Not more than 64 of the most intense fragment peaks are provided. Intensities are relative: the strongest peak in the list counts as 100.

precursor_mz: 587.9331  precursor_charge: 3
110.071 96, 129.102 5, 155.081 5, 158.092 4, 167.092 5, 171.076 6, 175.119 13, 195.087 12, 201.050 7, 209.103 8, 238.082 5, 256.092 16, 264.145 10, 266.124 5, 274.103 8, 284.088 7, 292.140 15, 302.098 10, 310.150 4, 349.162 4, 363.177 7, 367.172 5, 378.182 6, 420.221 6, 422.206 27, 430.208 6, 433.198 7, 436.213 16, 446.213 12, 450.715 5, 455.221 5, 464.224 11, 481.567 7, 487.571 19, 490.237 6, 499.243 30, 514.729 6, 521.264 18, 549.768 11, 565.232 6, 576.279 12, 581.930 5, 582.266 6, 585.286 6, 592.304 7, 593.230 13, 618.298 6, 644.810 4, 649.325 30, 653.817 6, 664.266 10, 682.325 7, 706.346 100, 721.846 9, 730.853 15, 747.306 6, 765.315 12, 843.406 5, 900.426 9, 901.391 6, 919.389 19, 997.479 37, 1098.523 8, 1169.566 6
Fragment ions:
* 110.071 = imm. H
* 155.081 = int(PG)
* 158.092 = y1-17
* 167.092 = int(GH-28)
* 175.119 = y1
* 195.087 = int(GH)
* 201.050 = b2
* 209.103 = int(HA)
* 266.124 = int(GHA)
* 274.103 = a3
* 284.088 = b3-18
* 292.140 = int(PGH)
* 302.098 = b3
* 310.150 = int(HAT)
* 349.162 = int(PGHG)
* 363.177 = int(PGHA)
* 367.172 = int(GHAT)
* 420.221 = y4
* 422.206 = y9^2
* 450.715 = y10^2
* 464.224 = int(PGHAT)
* 487.571 = y16^3
* 490.237 = y11-18^2
* 499.243 = y11^2
* 521.264 = y5
* 549.768 = y12^2
* 565.232 = a6
* 576.279 = y13-18^2
* 581.930 = p-18^3
* 582.266 = p-18^3 13C
* 585.286 = y13^2
* 592.304 = y6
* 593.230 = b6
* 644.810 = y14-18^2
* 649.325 = y7
* 653.817 = y14^2
* 664.266 = b7
* 682.325 = y15^2
* 706.346 = y8
* 721.846 = y16-18^2
* 730.853 = y16^2
* 747.306 = b8-18
* 765.315 = b8
* 843.406 = y9
* 900.426 = y10
* 919.389 = b10
* 997.479 = y11
* 1098.523 = y12
* 1169.566 = y13
Leading candidate: (+27.99)-GDTPGHATPGHGGATSSAR [strong]
Theoretical neutral mass: 1760.7826 Da | Backbone bonds with an ion: 15 of 18

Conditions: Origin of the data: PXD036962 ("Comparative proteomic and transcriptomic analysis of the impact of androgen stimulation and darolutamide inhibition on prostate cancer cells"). Sample species: Homo sapiens. Conditions of this sample: strain: VCaP; material: prostate cancer cell line. Proteins were cut into peptides with trypsin. Acquired on Q Exactive Plus with HCD.